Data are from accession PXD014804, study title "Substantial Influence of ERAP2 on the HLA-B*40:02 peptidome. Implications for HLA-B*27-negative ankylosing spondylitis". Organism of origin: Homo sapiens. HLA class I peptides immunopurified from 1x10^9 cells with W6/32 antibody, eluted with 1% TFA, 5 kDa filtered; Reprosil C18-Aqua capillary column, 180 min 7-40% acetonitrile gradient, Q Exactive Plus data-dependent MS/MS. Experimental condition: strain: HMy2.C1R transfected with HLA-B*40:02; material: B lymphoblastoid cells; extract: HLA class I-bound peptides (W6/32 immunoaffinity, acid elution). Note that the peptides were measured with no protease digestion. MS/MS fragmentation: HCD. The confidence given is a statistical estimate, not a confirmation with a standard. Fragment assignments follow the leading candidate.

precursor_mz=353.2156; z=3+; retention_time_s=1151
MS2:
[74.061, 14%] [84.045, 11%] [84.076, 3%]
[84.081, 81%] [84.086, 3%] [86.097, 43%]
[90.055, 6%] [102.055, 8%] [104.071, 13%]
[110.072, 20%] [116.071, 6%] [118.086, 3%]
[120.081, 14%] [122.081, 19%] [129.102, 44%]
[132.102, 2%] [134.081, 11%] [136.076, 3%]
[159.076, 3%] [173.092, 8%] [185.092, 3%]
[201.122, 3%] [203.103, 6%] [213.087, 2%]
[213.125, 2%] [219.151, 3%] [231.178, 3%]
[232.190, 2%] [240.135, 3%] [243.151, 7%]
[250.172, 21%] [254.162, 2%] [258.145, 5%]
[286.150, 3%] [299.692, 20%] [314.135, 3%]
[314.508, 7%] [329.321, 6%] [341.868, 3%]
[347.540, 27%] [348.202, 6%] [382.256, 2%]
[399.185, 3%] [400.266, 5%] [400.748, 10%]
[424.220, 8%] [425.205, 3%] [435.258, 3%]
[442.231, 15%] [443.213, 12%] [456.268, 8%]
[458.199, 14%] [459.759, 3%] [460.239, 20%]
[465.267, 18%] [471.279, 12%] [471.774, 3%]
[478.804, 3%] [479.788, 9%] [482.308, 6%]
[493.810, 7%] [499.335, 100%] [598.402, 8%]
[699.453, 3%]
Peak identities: 118.086: y1 +V, 499.335: y4 +PRK, 250.172: y4^2+, 598.402: y5 +V, 699.453: y6 +T, 400.748: y7^2+ +T, 258.145: b2 +KE, 460.239: b4 +TT, 482.308: y4-NH3, 456.268: y8-H2O^2+, 240.135: b2-H2O, 442.231: b4-H2O, 443.213: b4-NH3, 347.540: p-NH3^3+, 382.256: internal-PRK, 74.061: T immonium, 84.045: E-H2O immonium, 84.081: K-NH3 immonium, 102.055: E immonium
Potential peptides: {"KETTVPRKV": "99%"}
Modifications: none
Formula: C46H84N14O14
Calculated mass: 1056.6291 Da
Precursor error: -3.9 ppm
Share of listed intensity explained: 49%
Cleavages seen: 5 of 8
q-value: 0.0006
From protein: WD repeat-containing protein 25 (WDR25, Q64LD2)
Protein positions: 230-238
Taxon: Homo sapiens